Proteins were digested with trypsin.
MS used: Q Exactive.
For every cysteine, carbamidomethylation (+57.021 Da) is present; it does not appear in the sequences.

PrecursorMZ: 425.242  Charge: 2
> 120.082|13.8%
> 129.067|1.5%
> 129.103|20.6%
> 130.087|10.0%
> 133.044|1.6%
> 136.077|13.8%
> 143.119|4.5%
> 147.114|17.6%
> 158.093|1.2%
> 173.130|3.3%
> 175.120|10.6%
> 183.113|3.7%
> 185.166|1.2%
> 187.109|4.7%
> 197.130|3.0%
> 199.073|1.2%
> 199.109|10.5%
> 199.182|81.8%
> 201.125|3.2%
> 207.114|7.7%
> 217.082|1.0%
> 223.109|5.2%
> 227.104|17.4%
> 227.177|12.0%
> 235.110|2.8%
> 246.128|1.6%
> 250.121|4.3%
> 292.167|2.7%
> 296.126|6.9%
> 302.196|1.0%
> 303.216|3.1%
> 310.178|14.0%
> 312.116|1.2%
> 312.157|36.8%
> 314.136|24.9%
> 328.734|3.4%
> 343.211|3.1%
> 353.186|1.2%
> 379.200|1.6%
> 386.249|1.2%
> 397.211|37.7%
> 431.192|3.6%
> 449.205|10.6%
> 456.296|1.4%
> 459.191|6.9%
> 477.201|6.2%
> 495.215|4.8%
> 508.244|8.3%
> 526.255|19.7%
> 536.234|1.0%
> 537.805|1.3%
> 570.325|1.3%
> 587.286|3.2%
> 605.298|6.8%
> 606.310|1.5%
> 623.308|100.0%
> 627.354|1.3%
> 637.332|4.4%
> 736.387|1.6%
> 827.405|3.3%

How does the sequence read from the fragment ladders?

The neutral mass of the precursor (m/z 425.242, 2+) is 848.469 Da.

y ladder from the C-terminus, baseline water + proton = 19.018:
y1 147.114: +128.096 = K
y2 310.178: +163.064 = Y
y3 397.211: +87.033 = S
y4 526.255: +129.044 = E
y5 623.308: +97.053 = P
y6 736.387: +113.079 = L/I
The whole peptide (MH+) lies 113.09 above the last y ion, matching L/I

Match: LLPESYK, calculated mass 848.464 Da. Telling L from I takes more than these masses.

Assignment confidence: confident
Peaks accounted for: [(623.308, "y5"), (199.182, "a2"), (397.211, "y3"), (312.157, "y5++"), (314.136, "internal PES"), (129.103, "y1-H2O"), (526.255, "y4"), (147.114, "y1"), (227.104, "internal PE"), (310.178, "y2"), (136.077, "immonium Y"), (227.177, "b2"), (199.109, "internal PE-CO"), (130.087, "y1-NH3"), (508.244, "y4-H2O"), (296.126, "internal PES-H2O"), (605.298, "y5-H2O"), (477.201, "internal PESY"), (292.167, "y2-H2O"), (736.387, "y6"), (379.200, "y3-H2O"), (199.073, "internal ES-H2O"), (217.082, "internal ES")]